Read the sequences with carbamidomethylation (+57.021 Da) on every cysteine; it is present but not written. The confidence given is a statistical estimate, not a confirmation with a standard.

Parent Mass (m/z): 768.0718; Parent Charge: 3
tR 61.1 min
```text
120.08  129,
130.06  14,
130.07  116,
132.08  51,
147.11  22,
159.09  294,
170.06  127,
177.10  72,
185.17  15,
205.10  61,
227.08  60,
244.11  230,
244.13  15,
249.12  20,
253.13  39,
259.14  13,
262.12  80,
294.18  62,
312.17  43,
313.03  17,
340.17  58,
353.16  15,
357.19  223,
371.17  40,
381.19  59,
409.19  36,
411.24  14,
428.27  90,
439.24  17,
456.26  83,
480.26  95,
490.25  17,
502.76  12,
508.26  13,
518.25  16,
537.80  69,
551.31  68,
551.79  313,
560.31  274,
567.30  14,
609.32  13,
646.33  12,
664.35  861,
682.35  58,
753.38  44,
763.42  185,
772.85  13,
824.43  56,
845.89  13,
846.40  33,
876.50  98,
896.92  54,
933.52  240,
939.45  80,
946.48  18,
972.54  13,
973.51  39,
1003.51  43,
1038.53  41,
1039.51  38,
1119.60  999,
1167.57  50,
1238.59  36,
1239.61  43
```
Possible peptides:
1. [+42.0106]-SSERIIAPMRWGLVPSWFK 0.90
Mods: acetylation on the N-terminus
Elemental formula: C108H164N28O26S
Error: -6.8 ppm
Precursor neutral mass: 2301.194 Da
Order not shown by the fragments: S1-R10
Assignments:
```text
120.08  129 <imm(F)>,
130.06  14 <?>,
130.07  116 <?>,
132.08  51 <?>,
147.11  22 <y1>,
159.09  294 <imm(W)>,
170.06  127 <?>,
177.10  72 <?>,
185.17  15 <?>,
205.10  61 <?>,
227.08  60 <?>,
244.11  230 <internal WG>,
244.13  15 <?>,
249.12  20 <?>,
253.13  39 <?>,
259.14  13 <?>,
262.12  80 <?>,
294.18  62 <y2>,
312.17  43 <?>,
313.03  17 <?>,
340.17  58 <?>,
353.16  15 <internal PSW-H2O>,
357.19  223 <internal WGL>,
371.17  40 <internal PSW>,
381.19  59 <?>,
409.19  36 <?>,
411.24  14 <?>,
428.27  90 <?>,
439.24  17 <?>,
456.26  83 <internal WGLV>,
480.26  95 <y3>,
490.25  17 <?>,
502.76  12 <?>,
508.26  13 <?>,
518.25  16 <internal PSWF>,
537.80  69 <?>,
551.31  68 <?>,
551.79  313 <y9-NH3++>,
560.31  274 <y9++>,
567.30  14 <y4>,
609.32  13 <?>,
646.33  12 <?>,
664.35  861 <y5>,
682.35  58 <?>,
753.38  44 <?>,
763.42  185 <y6>,
772.85  13 <?>,
824.43  56 <?>,
845.89  13 <?>,
846.40  33 <?>,
876.50  98 <y7>,
896.92  54 <?>,
933.52  240 <y8>,
939.45  80 <?>,
946.48  18 <?>,
972.54  13 <?>,
973.51  39 <?>,
1003.51  43 <?>,
1038.53  41 <?>,
1039.51  38 <?>,
1119.60  999 <y9>,
1167.57  50 <?>,
1238.59  36 <?>,
1239.61  43 <?>
```

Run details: The sample was prepared from Homo sapiens. Precursor fragmentation: HCD.